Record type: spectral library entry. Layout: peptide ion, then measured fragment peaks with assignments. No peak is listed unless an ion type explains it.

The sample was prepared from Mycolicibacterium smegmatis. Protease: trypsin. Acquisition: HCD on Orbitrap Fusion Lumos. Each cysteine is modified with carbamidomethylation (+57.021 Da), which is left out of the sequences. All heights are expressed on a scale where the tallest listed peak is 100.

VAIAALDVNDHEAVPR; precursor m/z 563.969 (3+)
143.117 : 30 (a2),
157.133 : 25 (int(AI-CO)),
171.112 : 52 (b2),
185.127 : 34 (int(AI)),
229.117 : 17 (int(LD)),
256.165 : 23 (int(AIA)),
272.171 : 44 (y2),
284.196 : 27 (b3),
327.201 : 9 (int(AIAA)),
371.191 : 14 (int(AALD)),
371.239 : 11 (y3),
442.274 : 18 (y4),
469.226 : 8 (y8^2),
518.759 : 29 (y9^2),
576.273 : 61 (y10^2),
632.815 : 50 (y11^2),
668.333 : 94 (y12^2),
703.852 : 100 (y13^2),
708.375 : 19 (y6),
760.393 : 45 (y14^2),
823.400 : 13 (y7),
937.445 : 41 (y8),
1036.509 : 10 (y9),
1151.538 : 23 (y10)
Conf.: 0.99